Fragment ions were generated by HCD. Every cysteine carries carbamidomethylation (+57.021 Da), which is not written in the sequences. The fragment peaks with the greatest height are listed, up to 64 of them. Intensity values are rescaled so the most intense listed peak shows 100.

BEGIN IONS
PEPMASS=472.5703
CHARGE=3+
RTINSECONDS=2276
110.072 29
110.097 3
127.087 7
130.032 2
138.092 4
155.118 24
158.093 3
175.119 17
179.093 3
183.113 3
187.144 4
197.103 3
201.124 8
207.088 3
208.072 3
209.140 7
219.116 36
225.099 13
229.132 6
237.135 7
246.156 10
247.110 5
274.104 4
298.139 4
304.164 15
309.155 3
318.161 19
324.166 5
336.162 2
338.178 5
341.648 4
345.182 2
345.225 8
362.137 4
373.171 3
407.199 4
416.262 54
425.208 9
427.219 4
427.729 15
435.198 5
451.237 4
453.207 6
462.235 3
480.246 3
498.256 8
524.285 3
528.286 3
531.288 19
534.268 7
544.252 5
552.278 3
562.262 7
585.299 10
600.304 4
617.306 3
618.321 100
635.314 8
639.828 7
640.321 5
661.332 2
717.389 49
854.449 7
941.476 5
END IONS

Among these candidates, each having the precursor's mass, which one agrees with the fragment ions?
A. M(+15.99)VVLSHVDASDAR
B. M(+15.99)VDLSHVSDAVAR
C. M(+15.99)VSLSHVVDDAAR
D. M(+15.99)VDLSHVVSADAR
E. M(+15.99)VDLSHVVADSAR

M(+15.99)VDLSHVSDAVAR, choice B. b and y ions matched: 4 for A, 13 for B, 6 for C, 11 for D and 11 for E.

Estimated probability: 0.99
Ions assigned: 110.072 imm H, 158.093 y1-NH3, 175.119 y1, 183.113 b2-CH4SO, 197.103 internal SH-CO, 201.124 internal LS, 207.088 internal SH-H2O, 209.140 internal HV-CO, 219.116 a2, 225.099 internal SH, 229.132 y2-NH3, 237.135 internal HV, 246.156 y2, 247.110 b2, 274.104 internal SDA, 298.139 b3-CH4SO, 324.166 internal SHV, 345.225 y3, 362.137 b3, 373.171 internal VSDA, 416.262 y4, 427.729 y8++, 451.237 precursor-CH4SO+++, 453.207 internal DLSH, 462.235 y9-H2O++, 498.256 b5-CH4SO, 531.288 y5, 585.299 y11++, 600.304 y6-H2O, 618.321 y6, 635.314 b6-CH4SO, 717.389 y7, 854.449 y8, 941.476 y9